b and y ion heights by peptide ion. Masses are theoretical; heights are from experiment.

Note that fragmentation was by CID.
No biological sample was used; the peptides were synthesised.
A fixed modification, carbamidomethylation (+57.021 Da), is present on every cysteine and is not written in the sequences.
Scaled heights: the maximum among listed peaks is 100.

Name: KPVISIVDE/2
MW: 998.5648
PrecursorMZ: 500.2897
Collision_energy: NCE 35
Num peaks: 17
148.0604 7 y1
226.1550 2 b2
263.0874 51 y2
319.7154 1 b6^2+
325.2234 5 b3
362.1558 12 y3
369.2496 5 b7^2+
426.7631 14 b8^2+
438.3075 23 b4
475.2399 4 y4
525.3395 4 b5
562.2719 14 y5
638.4236 30 b6
675.3560 11 y6
737.4920 100 b7
774.4244 4 y7
852.5189 38 b8

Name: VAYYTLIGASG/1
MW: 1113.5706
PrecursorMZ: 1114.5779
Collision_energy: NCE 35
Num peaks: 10
517.2980 2 y6
618.3457 3 y7
711.3712 23 b6
781.4091 1 y8
824.4553 59 b7
881.4767 18 b8
944.4724 4 y9
952.5139 100 b9
1015.5095 1 y10
1039.5459 82 b10

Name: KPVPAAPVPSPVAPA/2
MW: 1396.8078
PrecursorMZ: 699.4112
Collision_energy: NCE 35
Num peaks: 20
258.1448 7 y3
325.2234 3 b3
454.2660 8 y5
493.3133 2 b5
521.3082 2 b11^2+
541.2980 1 y6
564.3504 7 b6
570.8424 5 b12^2+
606.3610 63 b13^2+
638.3508 15 y7
654.8873 11 b14^2+
661.4032 8 b7
760.4716 21 b8
834.4720 6 y9
905.5091 2 y10
944.5564 15 b10
1073.5990 6 y12
1140.6776 23 b12
1172.6674 1 y13
1211.7147 100 b13